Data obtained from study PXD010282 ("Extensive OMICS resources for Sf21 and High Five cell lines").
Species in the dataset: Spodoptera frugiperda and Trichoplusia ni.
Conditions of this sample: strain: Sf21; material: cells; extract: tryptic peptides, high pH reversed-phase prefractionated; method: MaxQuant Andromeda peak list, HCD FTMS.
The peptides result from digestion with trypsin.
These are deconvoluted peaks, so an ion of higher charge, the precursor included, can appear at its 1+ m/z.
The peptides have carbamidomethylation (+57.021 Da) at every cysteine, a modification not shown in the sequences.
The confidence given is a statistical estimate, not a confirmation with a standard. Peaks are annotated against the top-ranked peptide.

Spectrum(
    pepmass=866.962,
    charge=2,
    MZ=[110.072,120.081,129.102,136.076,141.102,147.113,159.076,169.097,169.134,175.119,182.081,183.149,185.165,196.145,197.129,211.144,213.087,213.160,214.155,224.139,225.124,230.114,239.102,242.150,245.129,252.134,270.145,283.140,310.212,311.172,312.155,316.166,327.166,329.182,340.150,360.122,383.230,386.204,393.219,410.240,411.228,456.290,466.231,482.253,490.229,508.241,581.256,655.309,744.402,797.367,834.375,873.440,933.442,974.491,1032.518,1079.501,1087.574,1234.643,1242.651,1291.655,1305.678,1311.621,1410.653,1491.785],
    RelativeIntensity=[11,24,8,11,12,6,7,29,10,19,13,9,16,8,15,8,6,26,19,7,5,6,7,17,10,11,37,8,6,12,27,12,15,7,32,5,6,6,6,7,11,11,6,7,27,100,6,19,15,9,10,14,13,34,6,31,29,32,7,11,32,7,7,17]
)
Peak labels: [(175.119, "y1 +R"), (456.290, "y4 +PAI"), (744.402, "y7 +SNS"), (873.440, "y8 +E"), (974.491, "y9 +T"), (1087.574, "y10 +L"), (1234.643, "y11 +F"), (1305.678, "y12 +A"), (1491.785, "y14 +SV"), (242.150, "b2 +QL"), (329.182, "b3 +S"), (224.139, "b2-H2O"), (225.124, "b2-NH3"), (311.172, "b3-H2O"), (312.155, "b3-NH3"), (410.240, "b4-H2O"), (411.228, "b4-NH3"), (214.155, "a2"), (120.081, "immonium F")]
Putative peptide: QLSVAFLTESNSPAIR - 99%
Modified residues: none
Formula: C76H125N21O25
Monoisotopic mass: 1731.9155 Da
Explained intensity: 35%
Bond coverage: 10 of 15
Source protein: Serine/threonine-protein kinase TOR (LOC118271657, A0A2H1WT43)
Position in protein: 1231-1246
Species: Spodoptera frugiperda